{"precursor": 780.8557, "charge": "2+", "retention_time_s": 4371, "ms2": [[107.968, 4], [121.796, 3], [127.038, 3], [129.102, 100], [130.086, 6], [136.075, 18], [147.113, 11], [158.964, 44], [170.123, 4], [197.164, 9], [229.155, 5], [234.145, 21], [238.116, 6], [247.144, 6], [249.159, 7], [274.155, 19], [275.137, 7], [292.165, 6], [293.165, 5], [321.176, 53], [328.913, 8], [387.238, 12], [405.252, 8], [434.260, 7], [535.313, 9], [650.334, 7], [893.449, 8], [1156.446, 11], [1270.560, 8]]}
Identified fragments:
mz,ion
129.102,y1-H2O
130.086,y1-NH3
136.075,imm(Y)
147.113,y1
234.145,y2
274.155,b2-H2O
275.137,b2-NH3
292.165,b2
321.176,y3
387.238,b3-H2O
405.252,b3
434.260,y4
535.313,y5
650.334,y6
First choice: KYIC[Methylthio]DNQDTISSK, 99%
Modifications: methylthio (MMTS) blocking on C4
Formula: C64H105N17O24S2
Monoisotopic mass: 1559.6960 Da
Mass error: +0.6 ppm
Matched intensity: 68%
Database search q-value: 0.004
Species: Bos taurus
Precursor neutral mass: 1559.697 Da
Specificity: one end was not made by the enzyme
Residues whose order the peaks leave open: K1-Y2, C4-Q7

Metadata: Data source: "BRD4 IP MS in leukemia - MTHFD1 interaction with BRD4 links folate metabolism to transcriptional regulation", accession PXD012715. Origin (species): Homo sapiens. Nuclear extracts immunopurified with anti-BRD4 or IgG resin; on-bead Lys-C/glycine protease digest, reduction, alkylation, trypsin digestion; nanoLC (UltiMate 3000 RSLC) Q Exactive, data-dependent top-12 HCD. Recorded for this sample: material: nuclear extract of leukemia cells; treatment: anti-BRD4 pull-down; extract: BRD4 immunopurification, on-bead digest. enzyme=trypsin. Spectra were acquired by HCD fragmentation; the instrument was Q Exactive.